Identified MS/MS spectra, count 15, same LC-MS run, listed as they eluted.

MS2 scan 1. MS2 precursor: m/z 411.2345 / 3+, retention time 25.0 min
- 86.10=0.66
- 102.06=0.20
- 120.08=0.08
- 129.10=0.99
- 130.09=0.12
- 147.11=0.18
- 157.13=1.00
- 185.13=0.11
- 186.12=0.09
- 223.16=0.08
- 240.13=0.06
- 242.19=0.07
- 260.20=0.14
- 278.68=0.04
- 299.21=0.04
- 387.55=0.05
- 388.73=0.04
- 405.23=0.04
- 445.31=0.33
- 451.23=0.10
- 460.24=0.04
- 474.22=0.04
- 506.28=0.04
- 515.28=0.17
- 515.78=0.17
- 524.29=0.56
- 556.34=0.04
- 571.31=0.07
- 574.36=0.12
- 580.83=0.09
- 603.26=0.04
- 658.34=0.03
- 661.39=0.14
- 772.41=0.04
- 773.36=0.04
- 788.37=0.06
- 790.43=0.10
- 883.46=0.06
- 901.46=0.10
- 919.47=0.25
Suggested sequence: AIKEESEGKLK
Confidence: confident
Ion assignments: L/I immonium 86.10, E immonium 102.06, y1-18 129.10, y1-17 130.09, y1 147.11, a2 157.13, b2 185.13, internal GK 186.12, y4^2+ 223.16, y2-18 242.19, y2 260.20, y5-18^2+ 278.68, internal GKL 299.21, y10^3+ 387.55, parent-18^3+ 405.23, y4 445.31, y8-18^2+ 451.23, y8^2+ 460.24, internal KEES 474.22, y9-18^2+ 515.28, y9-17^2+ 515.78, y9^2+ 524.29, y5-18 556.34, b5 571.31, y5 574.36, y10^2+ 580.83, b6 658.34, y6 661.39, y7-18 772.41, y7 790.43, y8-18 901.46, y8 919.47

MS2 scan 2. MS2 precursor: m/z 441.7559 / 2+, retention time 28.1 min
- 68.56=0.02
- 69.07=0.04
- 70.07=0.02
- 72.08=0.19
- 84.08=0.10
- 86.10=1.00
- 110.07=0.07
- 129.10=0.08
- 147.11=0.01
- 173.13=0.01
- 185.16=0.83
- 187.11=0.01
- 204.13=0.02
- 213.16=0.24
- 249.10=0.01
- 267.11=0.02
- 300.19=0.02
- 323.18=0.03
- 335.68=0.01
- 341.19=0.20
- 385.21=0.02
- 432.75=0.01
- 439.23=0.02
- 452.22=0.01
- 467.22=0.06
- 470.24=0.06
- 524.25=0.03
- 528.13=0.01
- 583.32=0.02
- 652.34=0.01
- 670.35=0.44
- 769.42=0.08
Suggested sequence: IVSLEHGK
Confidence: confident
Ion assignments: V immonium 72.08, K-17 immonium 84.08, L/I immonium 86.10, H immonium 110.07, y1-18 129.10, y1 147.11, a2 185.16, y2-17 187.11, y2 204.13, b2 213.16, internal EH-18 249.10, internal EH 267.11, b3 300.19, y3-18 323.18, y6^2+ 335.68, y3 341.19, y7^2+ 385.21, parent-18^2+ 432.75, y4-18 452.22, internal SLEH 467.22, y4 470.24, y5 583.32, y6-18 652.34, y6 670.35, y7 769.42

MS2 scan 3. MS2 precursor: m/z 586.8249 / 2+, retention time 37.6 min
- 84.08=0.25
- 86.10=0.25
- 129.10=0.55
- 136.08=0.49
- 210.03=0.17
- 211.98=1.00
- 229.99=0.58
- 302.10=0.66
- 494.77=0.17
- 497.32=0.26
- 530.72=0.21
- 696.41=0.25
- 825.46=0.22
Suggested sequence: LAYEAQPRPK
Confidence: probable
Ion assignments: K-17 immonium 84.08, L/I immonium 86.10, y1-18 129.10, Y immonium 136.08, y8^2+ 494.77, y4 497.32, y6 696.41, y7 825.46

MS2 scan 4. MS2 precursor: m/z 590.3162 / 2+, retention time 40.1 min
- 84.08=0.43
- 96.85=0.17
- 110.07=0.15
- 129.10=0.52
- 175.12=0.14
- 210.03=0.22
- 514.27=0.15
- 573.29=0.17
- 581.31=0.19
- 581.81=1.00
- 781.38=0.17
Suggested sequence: KGGRDYLSAGR
Confidence: probable
Ion assignments: K-17 immonium 84.08, y1 175.12, b5 514.27, parent-18^2+ 581.31, parent-17^2+ 581.81, y7 781.38

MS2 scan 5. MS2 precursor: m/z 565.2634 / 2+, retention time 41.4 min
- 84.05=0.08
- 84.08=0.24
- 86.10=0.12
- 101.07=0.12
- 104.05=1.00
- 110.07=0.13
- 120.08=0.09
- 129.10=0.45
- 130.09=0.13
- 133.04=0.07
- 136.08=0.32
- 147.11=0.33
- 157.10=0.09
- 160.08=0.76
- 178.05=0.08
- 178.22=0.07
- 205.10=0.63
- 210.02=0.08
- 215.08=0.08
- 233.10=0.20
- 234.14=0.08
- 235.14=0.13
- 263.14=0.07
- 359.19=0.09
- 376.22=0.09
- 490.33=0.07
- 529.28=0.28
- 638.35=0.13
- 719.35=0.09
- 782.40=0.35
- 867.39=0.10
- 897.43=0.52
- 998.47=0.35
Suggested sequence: MTDGSYVQTK
Confidence: confident
Ion assignments: Q-17 immonium 84.05, K-17 immonium 84.08, Q immonium 101.07, M immonium 104.05, y1-18 129.10, y1-17 130.09, Y immonium 136.08, y1 147.11, a2 205.10, b2-18 215.08, b2 233.10, internal YV-28 235.14, internal YV 263.14, y3-17 359.19, y3 376.22, y5 638.35, y7 782.40, y8 897.43, y9 998.47

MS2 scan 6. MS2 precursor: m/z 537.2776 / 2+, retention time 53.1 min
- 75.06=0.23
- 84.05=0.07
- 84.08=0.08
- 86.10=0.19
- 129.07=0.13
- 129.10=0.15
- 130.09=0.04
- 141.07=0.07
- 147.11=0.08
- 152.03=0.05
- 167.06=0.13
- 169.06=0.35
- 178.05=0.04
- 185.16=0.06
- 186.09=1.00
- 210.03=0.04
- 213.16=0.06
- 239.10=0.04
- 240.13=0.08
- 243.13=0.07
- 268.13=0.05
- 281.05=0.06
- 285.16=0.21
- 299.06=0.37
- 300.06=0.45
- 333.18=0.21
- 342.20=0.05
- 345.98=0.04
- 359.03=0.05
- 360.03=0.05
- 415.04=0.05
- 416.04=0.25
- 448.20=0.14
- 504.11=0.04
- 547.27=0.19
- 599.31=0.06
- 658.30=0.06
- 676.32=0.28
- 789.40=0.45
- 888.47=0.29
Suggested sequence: GQVLEVDGEK
Confidence: confident
Ion assignments: E-18 immonium 84.05, K-17 immonium 84.08, L/I immonium 86.10, y1-18 129.10, y1-17 130.09, y1 147.11, b2-17 169.06, internal VL-28 185.16, b2 186.09, internal VL 213.16, internal LE 243.13, b3-17 268.13, b3 285.16, y3 333.18, internal VLE 342.20, y4 448.20, y5 547.27, y6-18 658.30, y6 676.32, y7 789.40, y8 888.47

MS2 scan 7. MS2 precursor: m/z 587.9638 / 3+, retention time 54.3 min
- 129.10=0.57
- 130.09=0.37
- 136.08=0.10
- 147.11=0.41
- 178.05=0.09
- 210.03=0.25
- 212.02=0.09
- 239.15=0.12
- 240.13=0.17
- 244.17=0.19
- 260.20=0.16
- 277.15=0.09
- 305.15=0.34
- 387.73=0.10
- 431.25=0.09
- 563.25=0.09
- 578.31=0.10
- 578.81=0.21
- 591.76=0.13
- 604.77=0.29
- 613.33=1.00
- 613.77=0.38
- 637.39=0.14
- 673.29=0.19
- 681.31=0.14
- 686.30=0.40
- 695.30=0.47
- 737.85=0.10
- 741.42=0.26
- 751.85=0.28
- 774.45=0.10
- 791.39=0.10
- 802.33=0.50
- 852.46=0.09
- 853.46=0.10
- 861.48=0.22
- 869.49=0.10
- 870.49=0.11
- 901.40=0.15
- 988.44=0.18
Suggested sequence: SERENGEVSHTYIIK
Confidence: confident
Ion assignments: y1-18 129.10, y1-17 130.09, Y immonium 136.08, y1 147.11, y2 260.20, internal YI 277.15, y6^2+ 387.73, y7^2+ 431.25, b10^2+ 563.25, b11-18^2+ 604.77, b11^2+ 613.77, y5 637.39, b6 673.29, b12-18^2+ 686.30, b12^2+ 695.30, b13^2+ 751.85, y6 774.45, b7 802.33, y7 861.48, b8 901.40, b9 988.44

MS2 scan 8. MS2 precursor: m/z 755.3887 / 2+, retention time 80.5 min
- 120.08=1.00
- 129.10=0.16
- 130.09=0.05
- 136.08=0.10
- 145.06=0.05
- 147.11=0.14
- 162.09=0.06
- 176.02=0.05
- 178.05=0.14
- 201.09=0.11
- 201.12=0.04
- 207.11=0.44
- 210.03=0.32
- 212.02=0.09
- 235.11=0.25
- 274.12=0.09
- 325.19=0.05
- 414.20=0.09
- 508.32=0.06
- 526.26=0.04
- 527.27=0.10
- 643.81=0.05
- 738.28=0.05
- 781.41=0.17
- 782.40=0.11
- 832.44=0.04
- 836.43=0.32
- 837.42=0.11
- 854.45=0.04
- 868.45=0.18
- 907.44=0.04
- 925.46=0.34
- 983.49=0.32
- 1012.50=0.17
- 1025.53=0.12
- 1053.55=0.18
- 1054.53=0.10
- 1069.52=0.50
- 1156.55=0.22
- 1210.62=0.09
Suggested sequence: EAVNIFPEKGSYR
Confidence: probable
Ion assignments: F immonium 120.08, Y immonium 136.08, b2 201.09, b4 414.20, b5 527.27, y7 836.43, y8 983.49, y10 1210.62

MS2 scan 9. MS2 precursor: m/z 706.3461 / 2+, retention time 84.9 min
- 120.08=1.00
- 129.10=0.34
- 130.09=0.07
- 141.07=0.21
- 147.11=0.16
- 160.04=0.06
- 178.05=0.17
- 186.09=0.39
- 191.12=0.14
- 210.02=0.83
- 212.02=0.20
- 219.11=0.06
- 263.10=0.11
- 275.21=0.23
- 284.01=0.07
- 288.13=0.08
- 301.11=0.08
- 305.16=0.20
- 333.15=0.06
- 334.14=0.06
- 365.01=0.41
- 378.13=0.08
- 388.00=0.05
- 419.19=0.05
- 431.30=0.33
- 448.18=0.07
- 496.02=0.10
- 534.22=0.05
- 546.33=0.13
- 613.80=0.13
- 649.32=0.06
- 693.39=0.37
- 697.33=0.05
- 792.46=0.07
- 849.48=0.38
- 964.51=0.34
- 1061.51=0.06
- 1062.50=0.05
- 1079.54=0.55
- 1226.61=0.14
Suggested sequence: GGAFDDGVFDGVKK
Confidence: confident
Ion assignments: F immonium 120.08, y1-18 129.10, y1-17 130.09, y1 147.11, b3 186.09, internal AF-28 191.12, internal AF 219.11, internal FD 263.10, y2 275.21, a4 305.16, b4 333.15, internal AFD 334.14, internal FDD 378.13, internal DGVF 419.19, y4 431.30, b5 448.18, y5 546.33, y11^2+ 613.80, y12^2+ 649.32, y6 693.39, parent-18^2+ 697.33, y7 792.46, y8 849.48, y9 964.51, y10-18 1061.51, y10-17 1062.50, y10 1079.54, y11 1226.61

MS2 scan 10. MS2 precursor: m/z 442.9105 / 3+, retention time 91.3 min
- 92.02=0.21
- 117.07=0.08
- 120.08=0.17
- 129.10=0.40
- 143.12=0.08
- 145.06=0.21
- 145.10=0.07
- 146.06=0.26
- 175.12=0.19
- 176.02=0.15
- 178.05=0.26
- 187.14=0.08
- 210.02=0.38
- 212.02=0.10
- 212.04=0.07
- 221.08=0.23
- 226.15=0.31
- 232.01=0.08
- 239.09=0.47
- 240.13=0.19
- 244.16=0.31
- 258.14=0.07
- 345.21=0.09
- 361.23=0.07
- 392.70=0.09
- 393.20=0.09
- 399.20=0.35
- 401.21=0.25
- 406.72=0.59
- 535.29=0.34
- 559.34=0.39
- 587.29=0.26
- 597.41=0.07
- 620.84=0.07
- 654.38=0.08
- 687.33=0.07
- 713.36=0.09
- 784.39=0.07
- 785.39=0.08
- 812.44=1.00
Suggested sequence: SGLGSIPKWPER
Confidence: confident
Ion assignments: a2 117.07, b2 145.06, y1 175.12, b3-18 240.13, b3 258.14, y3 401.21, y6^2+ 406.72, y9^2+ 535.29, y4 587.29, y6 812.44

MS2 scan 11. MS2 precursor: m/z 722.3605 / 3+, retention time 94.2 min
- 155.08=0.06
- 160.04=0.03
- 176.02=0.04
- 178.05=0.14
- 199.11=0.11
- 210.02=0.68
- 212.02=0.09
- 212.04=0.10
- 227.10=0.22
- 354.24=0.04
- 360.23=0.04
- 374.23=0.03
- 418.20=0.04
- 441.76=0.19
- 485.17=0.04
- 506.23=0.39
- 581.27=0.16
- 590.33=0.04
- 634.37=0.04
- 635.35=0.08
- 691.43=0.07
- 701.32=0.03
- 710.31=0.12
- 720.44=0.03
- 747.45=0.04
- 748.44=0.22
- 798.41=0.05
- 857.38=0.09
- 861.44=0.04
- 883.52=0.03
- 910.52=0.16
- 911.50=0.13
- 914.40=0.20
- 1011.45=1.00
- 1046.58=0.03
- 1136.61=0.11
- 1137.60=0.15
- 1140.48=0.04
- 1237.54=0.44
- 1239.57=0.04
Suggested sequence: QPIKGQIYPEPGFEYENR
Confidence: probable
Ion assignments: internal PG 155.08, internal PE-28 199.11, internal PE 227.10, b7-18^2+ 374.23, y3 418.20, y8^2+ 506.23, y4 581.27, b6-18 634.37, b6-17 635.35, y5 710.31, b7-18 747.45, b7-17 748.44, y6 857.38, b8-18 910.52, b8-17 911.50, y7 914.40, y8 1011.45, b10-18 1136.61, b10-17 1137.60, y9 1140.48, y10 1237.54

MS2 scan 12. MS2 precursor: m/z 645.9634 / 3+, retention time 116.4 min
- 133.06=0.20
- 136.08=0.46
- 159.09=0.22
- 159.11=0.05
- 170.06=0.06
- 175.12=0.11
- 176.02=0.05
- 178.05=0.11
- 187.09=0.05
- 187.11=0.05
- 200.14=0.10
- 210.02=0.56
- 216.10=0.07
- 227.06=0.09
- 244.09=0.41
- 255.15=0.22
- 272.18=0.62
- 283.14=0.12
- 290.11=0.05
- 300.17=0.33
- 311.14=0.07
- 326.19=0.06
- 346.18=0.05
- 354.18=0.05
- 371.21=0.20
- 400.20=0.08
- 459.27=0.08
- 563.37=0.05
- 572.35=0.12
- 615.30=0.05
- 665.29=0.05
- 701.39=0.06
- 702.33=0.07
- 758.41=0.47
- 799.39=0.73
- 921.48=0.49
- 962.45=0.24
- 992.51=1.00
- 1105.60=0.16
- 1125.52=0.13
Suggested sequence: DQIGSYFYYPSTAMHR
Confidence: probable
Ion assignments: Y immonium 136.08, y1 175.12, a2 216.10, b2-17 227.06, b2 244.09, y7^2+ 400.20, y5 615.30, y6 702.33, y7 799.39, y8 962.45, y9 1125.52

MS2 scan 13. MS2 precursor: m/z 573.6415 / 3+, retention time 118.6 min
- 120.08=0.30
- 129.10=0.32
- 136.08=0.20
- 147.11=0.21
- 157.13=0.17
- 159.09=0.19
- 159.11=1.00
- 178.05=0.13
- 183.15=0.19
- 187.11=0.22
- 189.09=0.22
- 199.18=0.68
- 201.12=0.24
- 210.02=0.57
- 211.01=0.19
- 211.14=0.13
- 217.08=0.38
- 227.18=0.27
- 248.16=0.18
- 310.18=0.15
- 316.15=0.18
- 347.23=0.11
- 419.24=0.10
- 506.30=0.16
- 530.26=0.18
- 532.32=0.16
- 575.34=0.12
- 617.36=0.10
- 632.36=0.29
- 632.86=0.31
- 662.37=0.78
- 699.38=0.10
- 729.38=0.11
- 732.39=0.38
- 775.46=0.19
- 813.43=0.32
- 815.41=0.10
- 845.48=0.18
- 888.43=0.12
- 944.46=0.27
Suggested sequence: AIYHTLNMLSLDVTK
Confidence: confident
Ion assignments: y1-18 129.10, Y immonium 136.08, y1 147.11, a2 157.13, y2 248.16, internal SLD 316.15, y3 347.23, y5 575.34, y6 662.37, b6 699.38, y7 775.46, b7 813.43, b8 944.46

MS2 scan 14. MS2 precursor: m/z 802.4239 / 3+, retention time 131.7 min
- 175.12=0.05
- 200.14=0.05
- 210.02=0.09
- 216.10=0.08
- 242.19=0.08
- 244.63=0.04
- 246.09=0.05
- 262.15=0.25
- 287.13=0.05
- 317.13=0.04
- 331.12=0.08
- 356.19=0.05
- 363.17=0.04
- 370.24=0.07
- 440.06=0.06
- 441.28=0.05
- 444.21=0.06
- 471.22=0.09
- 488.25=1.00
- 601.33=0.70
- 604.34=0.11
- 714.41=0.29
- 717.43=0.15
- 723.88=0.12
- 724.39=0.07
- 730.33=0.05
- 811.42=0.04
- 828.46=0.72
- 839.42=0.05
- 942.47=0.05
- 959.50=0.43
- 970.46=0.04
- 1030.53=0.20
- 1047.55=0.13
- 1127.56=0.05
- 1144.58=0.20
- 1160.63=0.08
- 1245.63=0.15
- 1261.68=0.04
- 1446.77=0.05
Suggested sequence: LKQAYLSQDLTNAMNILPESR
Confidence: confident
Ion assignments: y1 175.12, internal SQ 216.10, b2 242.19, y4^2+ 244.63, internal MN 246.09, y2 262.15, internal TNA 287.13, internal NAM 317.13, internal SQD 331.12, internal QAY 363.17, b3 370.24, b4 441.28, internal LSQD 444.21, y4-17 471.22, y4 488.25, y5 601.33, b5 604.34, y6 714.41, b6 717.43, b13^2+ 723.88, y7-17 811.42, y7 828.46, y8-17 942.47, y8 959.50, y9 1030.53, b9 1047.55, y10-17 1127.56, y10 1144.58, b10 1160.63, y11 1245.63, b11 1261.68

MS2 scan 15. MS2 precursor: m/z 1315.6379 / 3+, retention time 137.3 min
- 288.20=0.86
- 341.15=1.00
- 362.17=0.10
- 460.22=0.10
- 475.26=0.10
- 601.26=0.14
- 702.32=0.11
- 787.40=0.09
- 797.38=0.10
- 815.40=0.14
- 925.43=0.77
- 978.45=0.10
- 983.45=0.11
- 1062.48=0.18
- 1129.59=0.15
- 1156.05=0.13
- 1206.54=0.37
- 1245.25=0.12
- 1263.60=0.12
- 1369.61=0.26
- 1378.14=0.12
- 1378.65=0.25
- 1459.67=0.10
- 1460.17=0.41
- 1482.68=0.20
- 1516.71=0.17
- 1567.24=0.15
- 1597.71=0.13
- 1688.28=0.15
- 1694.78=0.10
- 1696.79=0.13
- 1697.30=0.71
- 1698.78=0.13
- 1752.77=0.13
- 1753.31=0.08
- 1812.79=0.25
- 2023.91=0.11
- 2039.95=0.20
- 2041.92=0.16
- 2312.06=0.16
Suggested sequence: LVPNEPYTLYTEDVSAINLNTDLYGSHPMYMDLR
Confidence: probable
Ion assignments: y2 288.20, internal PNE 341.15, internal PYT 362.17, internal PYTL 475.26, internal PNEPY 601.26, internal PNEPYT 702.32, y7 925.43, y8 1062.48, y20^2+ 1156.05, y10 1206.54, y11 1369.61, y24^2+ 1378.14, y24^2+ isotope 1378.65, y25^2+ 1459.67, y12 1482.68, y13 1597.71, y29-17^2+ 1688.28, y29^2+ 1696.79, b30-18^2+ 1697.30, y14 1698.78, y15 1812.79, y17 2039.95

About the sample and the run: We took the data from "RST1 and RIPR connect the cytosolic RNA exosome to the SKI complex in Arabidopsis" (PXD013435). Material from Arabidopsis thaliana was analysed. Recorded for this sample: strain: Col-0; material: flower buds. The digest was prepared with trypsin. Mass spectrometer: Q Exactive.